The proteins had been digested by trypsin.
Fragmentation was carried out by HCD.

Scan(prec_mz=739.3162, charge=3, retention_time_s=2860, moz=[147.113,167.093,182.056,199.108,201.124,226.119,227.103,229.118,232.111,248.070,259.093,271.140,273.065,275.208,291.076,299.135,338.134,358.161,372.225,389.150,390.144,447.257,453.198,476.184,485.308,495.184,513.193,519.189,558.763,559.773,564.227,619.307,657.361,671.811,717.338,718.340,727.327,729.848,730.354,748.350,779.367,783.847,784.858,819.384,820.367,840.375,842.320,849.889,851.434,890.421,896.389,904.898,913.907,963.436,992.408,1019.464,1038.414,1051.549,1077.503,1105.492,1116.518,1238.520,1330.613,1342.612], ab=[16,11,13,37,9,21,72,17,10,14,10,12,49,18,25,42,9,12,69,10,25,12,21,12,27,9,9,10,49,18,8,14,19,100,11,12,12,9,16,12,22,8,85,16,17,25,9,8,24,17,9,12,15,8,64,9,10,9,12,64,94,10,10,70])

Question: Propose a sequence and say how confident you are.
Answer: (+43.01)-SC(+57.02)VEEPEPEPEAAEGDGDKK (0.99)

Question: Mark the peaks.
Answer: 147.11 y1, 199.11 internal EP-CO, 201.12 internal VE-CO, 227.10 internal EP, 229.12 internal VE, 259.09 internal EE, 273.07 b2-H2O, 275.21 y2, 291.08 b2, 358.16 internal VEE, 372.23 y3-H2O, 389.15 internal C(+57.02)VE, 390.14 b3, 447.26 y4, 453.20 internal EPEP, 519.19 b4, 558.76 y11^2, 619.31 y6, 671.81 y13^2, 727.33 y14-H2O^2, 748.35 y7, 784.86 y15^2, 819.38 y8, 840.38 y16-H2O^2, 890.42 y9, 904.90 y17-H2O^2, 913.91 y17^2, 963.44 y18^2, 1019.46 y10, 1116.52 y11, 1342.61 y13

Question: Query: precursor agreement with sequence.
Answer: The calculated value is m/z 739.3147, and the resulting error is +2.0 ppm.

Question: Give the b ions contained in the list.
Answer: b2, b3 and b4.